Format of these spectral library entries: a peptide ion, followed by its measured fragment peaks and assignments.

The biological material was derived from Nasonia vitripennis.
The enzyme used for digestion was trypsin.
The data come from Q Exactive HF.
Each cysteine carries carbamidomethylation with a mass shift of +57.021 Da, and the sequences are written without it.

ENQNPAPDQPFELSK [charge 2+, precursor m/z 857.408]
BEGIN PEAKS
1355.659 8
1342.663 13 [y(12)]
1228.621 95 [y(11)]
1131.567 15 [y(10)]
1071.554 7
1060.531 100 [y(9)]
1042.515 6 [y(9)-H2O]
848.453 15 [y(7)]
831.429 14 [y(7)-NH3]
827.391 8
720.393 45 [y(6)]
719.927 7
678.330 19
637.255 9 [b(6)-NH3]
614.812 8 [y(11)++]
601.293 13
530.770 10 [y(9)++]
486.194 14 [b(4)]
476.274 6 [y(4)]
469.169 13 [b(4)-NH3]
468.183 22 [b(4)-H2O]
452.147 6
451.156 15
434.130 16
423.162 11
406.135 9
372.150 16 [b(3)]
354.140 21 [b(3)-H2O]
347.229 9 [y(3)]
341.145 10 [internal-PDQ]
337.113 9
244.091 9 [b(2)]
243.109 25 [internal-NQ]
234.145 14 [y(2)]
226.154 6
226.082 26 [b(2)-H2O]
187.107 7
175.119 6
147.113 10 [y(1)]
129.102 18 [y(1)-H2O]
END PEAKS
ID confidence: 99%

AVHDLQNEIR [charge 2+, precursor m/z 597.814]
BEGIN PEAKS
1024.506 13 [y(8)]
976.427 22
912.434 19
890.391 15 [b(8)-NH3]
889.402 13
887.456 54 [y(7)]
788.351 31
772.437 32
724.359 15
659.346 16 [y(5)]
656.304 16
641.316 29
640.311 24
512.761 90 [y(8)++]
471.206 12
387.149 16
369.139 14
308.170 17 [b(3)]
289.185 23
288.202 21 [y(2)]
286.102 25
268.093 13
253.093 21
218.149 27
217.081 50
199.071 34
189.086 100
175.119 14 [y(1)]
171.076 23
161.091 15
147.112 41
144.065 56
143.117 22 [a(2)]
143.081 13
136.075 14
130.086 18
129.102 42
110.071 60 [immonium H]
86.097 16 [immonium L/I]
84.081 23
END PEAKS
ID confidence: 99%

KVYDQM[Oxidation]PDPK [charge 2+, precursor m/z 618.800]
BEGIN PEAKS
1044.489 3 [y(9)-CH4SO]
1009.424 13 [y(8)]
993.434 34 [b(8)]
945.423 12 [y(8)-CH4SO]
929.435 20
782.351 6
781.344 2 [b(6)]
766.260 2
731.327 3 [y(6)]
718.354 2
610.271 2 [p-NH3++]
609.777 3 [p-H2O++]
601.291 2
587.290 5
586.797 5 [p-CH4SO++]
536.245 3
506.254 7 [b(4)]
456.238 6 [y(4)]
402.244 4
359.190 2 [y(3)]
260.195 2
245.166 8 [y(2) iso1]
244.165 100 [y(2)]
228.168 2 [b(2)]
226.154 13 [y(2)-H2O]
226.116 2
210.158 2 [b(2)-H2O]
183.149 5
175.119 12
147.112 16 [y(1)]
130.085 3 [y(1)-NH3]
129.102 71 [y(1)-H2O]
110.071 6
101.107 3 [a(1)]
END PEAKS
ID confidence: 99%

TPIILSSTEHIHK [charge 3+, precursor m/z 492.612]
BEGIN PEAKS
1051.553 26 [y(9)]
938.467 54 [y(8)]
851.430 18 [y(7)]
728.397 68
655.302 16
627.350 24
614.867 18
614.364 17
600.368 17
582.820 34 [y(10)++]
528.280 100
526.279 33 [y(9)++]
469.738 22 [y(8)++]
459.266 21
394.210 26
381.212 45
341.146 28
324.226 16 [internal-PII]
323.136 20
312.193 23 [b(3)]
284.169 17 [y(2)]
240.097 48
227.174 42
218.149 38
211.143 42
201.122 21
200.139 15
199.180 74
199.107 36 [b(2)]
183.149 50
173.128 21
171.112 46 [a(2)]
147.112 64 [y(1)]
136.075 32
130.086 39 [y(1)-NH3]
129.102 87 [y(1)-H2O]
129.066 43
120.080 27
110.071 29 [immonium H]
102.055 23 [immonium E]
END PEAKS
ID confidence: 99%